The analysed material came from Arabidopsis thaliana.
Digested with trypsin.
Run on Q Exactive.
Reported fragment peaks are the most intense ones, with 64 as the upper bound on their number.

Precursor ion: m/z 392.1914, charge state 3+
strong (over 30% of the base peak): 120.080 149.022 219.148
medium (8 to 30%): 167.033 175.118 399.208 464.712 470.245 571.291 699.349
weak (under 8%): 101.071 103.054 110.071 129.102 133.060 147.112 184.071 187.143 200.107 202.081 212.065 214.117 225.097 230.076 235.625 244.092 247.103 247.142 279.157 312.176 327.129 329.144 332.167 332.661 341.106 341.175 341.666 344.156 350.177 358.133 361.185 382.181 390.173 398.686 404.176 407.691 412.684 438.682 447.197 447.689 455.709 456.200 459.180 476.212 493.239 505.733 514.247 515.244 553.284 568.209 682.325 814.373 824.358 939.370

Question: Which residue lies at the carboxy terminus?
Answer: Arginine, symbol R.

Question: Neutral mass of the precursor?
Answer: It comes to 1173.552 Da, via (m/z − 1.00728) × 3.

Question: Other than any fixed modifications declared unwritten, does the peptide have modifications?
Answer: No, none to report.

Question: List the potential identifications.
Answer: FVNDQTASHR [99%]

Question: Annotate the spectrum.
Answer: 120.080 imm F, 219.148 a2, 470.245 y4, 399.208 y3, 571.291 y5, 175.118 y1, 464.712 y8++, 699.349 y6, 230.076 ND internal, 341.666 y6-NH3++, 247.142 b2, 312.176 y2, 101.071 imm Q, 814.373 y7, 456.200 y8-NH3++, 682.325 y6-NH3, 202.081 ND-CO internal, 358.133 NDQ internal, 407.691 y7++, 341.175 y6-H2O++, 244.092 DQ internal, 455.709 y8-H2O++, 214.117 VN internal, 110.071 imm H, 514.247 y9++, 476.212 b4, 398.686 y7-H2O++, 329.144 VND internal, 200.107 y3++, 553.284 y5-H2O, 350.177 y6++, 382.181 y3-NH3, 225.097 SH internal, 505.733 y9-NH3++, 459.180 b4-NH3, 344.156 b3-NH3, 361.185 b3, 235.625 y4++

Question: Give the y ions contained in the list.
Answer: y1, y2, y3, y4, y5, y6, y7, y8 and y9.